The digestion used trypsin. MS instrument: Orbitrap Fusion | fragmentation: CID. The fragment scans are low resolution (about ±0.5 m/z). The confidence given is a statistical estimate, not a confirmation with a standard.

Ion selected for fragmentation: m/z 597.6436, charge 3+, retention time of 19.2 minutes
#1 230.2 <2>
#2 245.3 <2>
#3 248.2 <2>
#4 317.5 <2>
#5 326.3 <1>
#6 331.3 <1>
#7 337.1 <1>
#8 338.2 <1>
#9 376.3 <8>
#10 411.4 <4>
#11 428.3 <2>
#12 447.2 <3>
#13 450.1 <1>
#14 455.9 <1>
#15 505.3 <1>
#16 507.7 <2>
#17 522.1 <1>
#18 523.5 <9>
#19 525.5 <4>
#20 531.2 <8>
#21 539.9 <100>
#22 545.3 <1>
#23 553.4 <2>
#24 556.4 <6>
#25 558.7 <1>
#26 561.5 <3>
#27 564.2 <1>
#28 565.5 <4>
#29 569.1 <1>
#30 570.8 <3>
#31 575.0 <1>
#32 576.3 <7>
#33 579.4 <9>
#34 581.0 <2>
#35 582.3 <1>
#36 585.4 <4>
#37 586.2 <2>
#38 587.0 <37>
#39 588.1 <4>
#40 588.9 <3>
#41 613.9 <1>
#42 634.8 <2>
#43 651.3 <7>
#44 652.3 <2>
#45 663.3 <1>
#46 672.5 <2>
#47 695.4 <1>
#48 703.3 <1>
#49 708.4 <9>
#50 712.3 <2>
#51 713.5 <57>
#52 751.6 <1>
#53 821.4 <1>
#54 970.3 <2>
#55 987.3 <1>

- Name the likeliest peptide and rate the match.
  [TMT6plex]-EEGPAPC[Carbamidomethyl]K[Acetyl]QM[Oxidation]K[TMT6plex] (99%)

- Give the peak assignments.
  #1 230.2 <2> [unassigned]
#2 245.3 <2> [unassigned]
#3 248.2 <2> [unassigned]
#4 317.5 <2> [unassigned]
#5 326.3 <1> [unassigned]
#6 331.3 <1> [unassigned]
#7 337.1 <1> [unassigned]
#8 338.2 <1> [unassigned]
#9 376.3 <8> [y1]
#10 411.4 <4> [y4^2]
#11 428.3 <2> [unassigned]
#12 447.2 <3> [unassigned]
#13 450.1 <1> [unassigned]
#14 455.9 <1> [unassigned]
#15 505.3 <1> [unassigned]
#16 507.7 <2> [unassigned]
#17 522.1 <1> [unassigned]
#18 523.5 <9> [y2]
#19 525.5 <4> [unassigned]
#20 531.2 <8> [unassigned]
#21 539.9 <100> [y6^2]
#22 545.3 <1> [unassigned]
#23 553.4 <2> [unassigned]
#24 556.4 <6> [unassigned]
#25 558.7 <1> [unassigned]
#26 561.5 <3> [unassigned]
#27 564.2 <1> [unassigned]
#28 565.5 <4> [unassigned]
#29 569.1 <1> [unassigned]
#30 570.8 <3> [b8^2]
#31 575.0 <1> [unassigned]
#32 576.3 <7> [unassigned]
#33 579.4 <9> [unassigned]
#34 581.0 <2> [unassigned]
#35 582.3 <1> [unassigned]
#36 585.4 <4> [unassigned]
#37 586.2 <2> [unassigned]
#38 587.0 <37> [unassigned]
#39 588.1 <4> [unassigned]
#40 588.9 <3> [unassigned]
#41 613.9 <1> [unassigned]
#42 634.8 <2> [unassigned]
#43 651.3 <7> [y3]
#44 652.3 <2> [y3+i]
#45 663.3 <1> [unassigned]
#46 672.5 <2> [unassigned]
#47 695.4 <1> [unassigned]
#48 703.3 <1> [unassigned]
#49 708.4 <9> [unassigned]
#50 712.3 <2> [unassigned]
#51 713.5 <57> [b5]
#52 751.6 <1> [unassigned]
#53 821.4 <1> [unassigned]
#54 970.3 <2> [unassigned]
#55 987.3 <1> [unassigned]

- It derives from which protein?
  Ribosomal oxygenase 2 (RIOX2, Q8IUF8), residues 13 to 23.